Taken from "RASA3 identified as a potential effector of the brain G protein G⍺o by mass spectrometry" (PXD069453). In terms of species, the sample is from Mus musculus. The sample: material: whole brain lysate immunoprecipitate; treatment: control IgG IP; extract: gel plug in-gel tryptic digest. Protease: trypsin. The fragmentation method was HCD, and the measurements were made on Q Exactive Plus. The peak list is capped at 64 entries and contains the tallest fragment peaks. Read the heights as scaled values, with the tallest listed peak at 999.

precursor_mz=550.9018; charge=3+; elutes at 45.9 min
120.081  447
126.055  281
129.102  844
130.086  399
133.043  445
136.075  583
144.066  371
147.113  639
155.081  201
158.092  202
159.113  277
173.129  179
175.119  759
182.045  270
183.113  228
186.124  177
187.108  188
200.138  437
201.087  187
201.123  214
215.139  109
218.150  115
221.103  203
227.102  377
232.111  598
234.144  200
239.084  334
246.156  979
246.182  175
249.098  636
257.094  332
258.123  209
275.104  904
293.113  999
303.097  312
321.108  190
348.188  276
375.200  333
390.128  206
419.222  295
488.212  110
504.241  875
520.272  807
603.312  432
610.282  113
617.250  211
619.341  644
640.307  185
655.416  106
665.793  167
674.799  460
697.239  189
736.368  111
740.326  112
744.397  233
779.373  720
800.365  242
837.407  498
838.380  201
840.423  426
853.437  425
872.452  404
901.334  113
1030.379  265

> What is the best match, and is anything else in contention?
- [Acetyl]-EMESRDEEVEEAR (0.90)

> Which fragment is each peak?
| m/z | ion |
|---|---|
| 246.156 | y2 |
| 275.104 | a2 |
| 504.241 | y4 |
| 175.119 | y1 |
| 674.799 | y11^2 |
| 603.312 | y5 |
| 144.066 | a1 |
| 375.200 | y3 |
| 303.097 | b2 |
| 1030.379 | b8-H2O |
| 158.092 | y1-NH3 |
| 665.793 | y11-H2O^2 |
| 610.282 | y10^2 |
| 901.334 | b7-H2O |
| 740.326 | y12^2 |
| 488.212 | internal-ESRD |

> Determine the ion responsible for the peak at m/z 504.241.
The signal at m/z 504.241 corresponds to y4, namely the last 4 residues (EEAR), charge 1+.

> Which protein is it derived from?
Unconventional myosin-XVIIIa (Myo18a, Q9JMH9), residues 1585 to 1597.

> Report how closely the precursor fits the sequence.
Calculation gives m/z 550.9019, hence an error of -0.2 ppm.